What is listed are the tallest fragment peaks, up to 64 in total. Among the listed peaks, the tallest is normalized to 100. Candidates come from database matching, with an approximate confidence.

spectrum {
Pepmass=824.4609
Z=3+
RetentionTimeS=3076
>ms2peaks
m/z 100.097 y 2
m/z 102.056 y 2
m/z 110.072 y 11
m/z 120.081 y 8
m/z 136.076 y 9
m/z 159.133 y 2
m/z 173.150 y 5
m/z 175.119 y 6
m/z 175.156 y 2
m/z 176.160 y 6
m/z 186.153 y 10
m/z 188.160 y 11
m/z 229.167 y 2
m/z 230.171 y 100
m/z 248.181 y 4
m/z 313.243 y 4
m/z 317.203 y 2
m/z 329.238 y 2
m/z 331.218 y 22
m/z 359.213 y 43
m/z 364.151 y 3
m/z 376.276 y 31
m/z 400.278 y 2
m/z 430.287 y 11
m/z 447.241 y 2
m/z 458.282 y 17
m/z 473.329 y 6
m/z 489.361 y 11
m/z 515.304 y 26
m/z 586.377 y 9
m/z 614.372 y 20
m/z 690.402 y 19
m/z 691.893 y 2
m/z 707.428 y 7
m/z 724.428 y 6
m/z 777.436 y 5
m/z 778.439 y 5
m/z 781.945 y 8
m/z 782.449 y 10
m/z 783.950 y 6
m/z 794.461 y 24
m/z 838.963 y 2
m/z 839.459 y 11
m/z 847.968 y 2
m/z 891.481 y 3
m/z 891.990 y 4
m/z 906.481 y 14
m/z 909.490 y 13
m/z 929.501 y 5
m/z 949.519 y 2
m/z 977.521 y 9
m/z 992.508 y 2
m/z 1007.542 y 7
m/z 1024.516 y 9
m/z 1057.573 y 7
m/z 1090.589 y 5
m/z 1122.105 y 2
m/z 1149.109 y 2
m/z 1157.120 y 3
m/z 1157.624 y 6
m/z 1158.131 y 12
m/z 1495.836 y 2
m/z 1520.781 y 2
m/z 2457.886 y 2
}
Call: [TMT6plex]-EVGVYEALK[TMT6plex]DDSW[Dioxidation]LK[TMT6plex], probability 90%
Formula: C104[13C]12H182N21[15N]3O34
Monoisotopic mass: 2470.3564 Da
Matched intensity: 77%
Backbone bonds with an ion: 14 of 14
Source protein: Malate dehydrogenase, cytoplasmic (Mdh1, P14152)
Residues: 206-220
Taxon: Mus musculus
Precursor neutral mass: 2470.361 Da
Assignments: 102.056 imm. E, 136.076 imm. Y, 230.171 cleaved tag, 331.218 a1, 359.213 b1, 364.151 int. YEA, 376.276 y1, 430.287 a2, 458.282 b2, 489.361 y2, 515.304 b3, 586.377 a4, 614.372 b4, 690.402 y3-NH3, 707.428 y3, 724.428 b9^2, 777.436 b5, 778.439 b5 13C, 781.945 b10^2, 782.449 b10^2 13C, 794.461 y4, 838.963 y10-H2O^2, 839.459 b11^2, 847.968 y10^2, 891.481 y5-H2O, 906.481 b6, 909.490 y5, 929.501 y11^2, 949.519 a7, 977.521 b7, 1007.542 y13^2, 1024.516 y6, 1090.589 b8

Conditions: Species of origin: Mus musculus. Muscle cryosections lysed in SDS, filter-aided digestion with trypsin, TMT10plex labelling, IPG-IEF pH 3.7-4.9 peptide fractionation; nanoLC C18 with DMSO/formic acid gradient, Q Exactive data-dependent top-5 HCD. Sample conditions: strain: C57BL/6 background; material: tibialis anterior muscle; health: mixed: healthy and Duchenne muscular dystrophy models; time: 80 weeks of age; multiplexed genotypes: wild type, mdx, mdx52 (3 mice each); fraction: IEF fraction 62. The protein sample was treated with trypsin for digestion. Acquisition: HCD on Q Exactive.